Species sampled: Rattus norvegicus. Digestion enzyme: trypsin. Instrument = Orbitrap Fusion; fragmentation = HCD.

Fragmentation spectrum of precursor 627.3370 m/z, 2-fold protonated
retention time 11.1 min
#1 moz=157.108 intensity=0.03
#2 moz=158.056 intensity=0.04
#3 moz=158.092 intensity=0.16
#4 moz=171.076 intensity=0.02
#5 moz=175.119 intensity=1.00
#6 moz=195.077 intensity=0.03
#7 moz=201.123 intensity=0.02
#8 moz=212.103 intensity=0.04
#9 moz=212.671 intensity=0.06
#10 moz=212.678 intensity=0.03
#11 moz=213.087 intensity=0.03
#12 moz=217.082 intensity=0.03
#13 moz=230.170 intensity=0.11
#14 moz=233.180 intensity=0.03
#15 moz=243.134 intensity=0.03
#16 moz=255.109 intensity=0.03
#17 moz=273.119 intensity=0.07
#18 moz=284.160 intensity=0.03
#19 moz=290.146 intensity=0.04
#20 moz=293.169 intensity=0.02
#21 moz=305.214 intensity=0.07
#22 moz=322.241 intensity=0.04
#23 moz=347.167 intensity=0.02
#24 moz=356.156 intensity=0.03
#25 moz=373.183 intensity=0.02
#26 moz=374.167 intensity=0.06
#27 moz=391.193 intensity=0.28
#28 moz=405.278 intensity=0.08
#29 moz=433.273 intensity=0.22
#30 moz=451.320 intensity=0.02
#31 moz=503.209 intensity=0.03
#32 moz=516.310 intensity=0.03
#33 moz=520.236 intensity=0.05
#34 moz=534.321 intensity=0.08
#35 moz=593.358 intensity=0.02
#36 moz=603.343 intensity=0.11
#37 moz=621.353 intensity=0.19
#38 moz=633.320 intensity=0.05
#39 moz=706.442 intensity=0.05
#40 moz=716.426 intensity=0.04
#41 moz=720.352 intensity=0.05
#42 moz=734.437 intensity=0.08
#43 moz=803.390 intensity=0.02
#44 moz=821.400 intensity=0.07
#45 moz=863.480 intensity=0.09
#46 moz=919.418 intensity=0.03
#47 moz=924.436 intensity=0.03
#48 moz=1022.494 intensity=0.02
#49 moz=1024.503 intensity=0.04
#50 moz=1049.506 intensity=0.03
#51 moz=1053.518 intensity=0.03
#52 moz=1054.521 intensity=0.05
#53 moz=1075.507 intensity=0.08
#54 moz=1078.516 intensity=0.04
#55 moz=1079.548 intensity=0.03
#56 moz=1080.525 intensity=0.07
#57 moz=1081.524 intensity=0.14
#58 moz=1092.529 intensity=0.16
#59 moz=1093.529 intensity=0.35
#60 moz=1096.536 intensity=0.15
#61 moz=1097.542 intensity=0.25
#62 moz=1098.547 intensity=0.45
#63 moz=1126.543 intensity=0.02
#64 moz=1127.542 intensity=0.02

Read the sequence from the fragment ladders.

The precursor, m/z 627.3370 with charge state 2+, has neutral mass 1252.659 Da.

Start at 19.018 (water plus a proton) and follow the y series from the C-terminus:
y1 175.119: +156.101 = R
y2 290.146: +115.027 = D
y3 391.193: +101.047 = T
y4 520.236: +129.043 = E
y5 633.320: +113.084 = L/I
y6 720.352: +87.032 = S
y7 821.400: +101.048 = T
Delta (MH+ - last y): 432.27 = Q with the terminal +304.21

The b series goes from the N-terminus, and its starting value is a proton (1.007):
b1 433.273: +432.266 = Q with the terminal +304.21
b2 534.321: +101.048 = T
b3 621.353: +87.032 = S
b4 734.437: +113.084 = L/I
b5 863.480: +129.043 = E
b7 1079.548: +216.068 = a mass that would fit D + T, or E + S
Step from the last b ion to MH+ less water: 156.11 = R

It matches [TMTpro]-QTSIETDR, which is 1252.658 Da by calculation. The ladders do not distinguish L from I.

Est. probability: 99%
Fragment matches: y1-H2O at 157.108, y1-NH3 at 158.092, y1 at 175.119, int. SI at 201.123, int. TD at 217.082, int. IE at 243.134, y2-NH3 at 273.119, y2 at 290.146, tag ion at 305.214, y3-H2O at 373.183, y3-NH3 at 374.167, y3 at 391.193, a1 at 405.278, b1 at 433.273, y4-NH3 at 503.209, b2-H2O at 516.310, y4 at 520.236, b2 at 534.321, a3 at 593.358, b3-H2O at 603.343, b3 at 621.353, y5 at 633.320, a4 at 706.442, b4-H2O at 716.426, y6 at 720.352, b4 at 734.437, y7-H2O at 803.390, y7 at 821.400, b5 at 863.480, b7 at 1079.548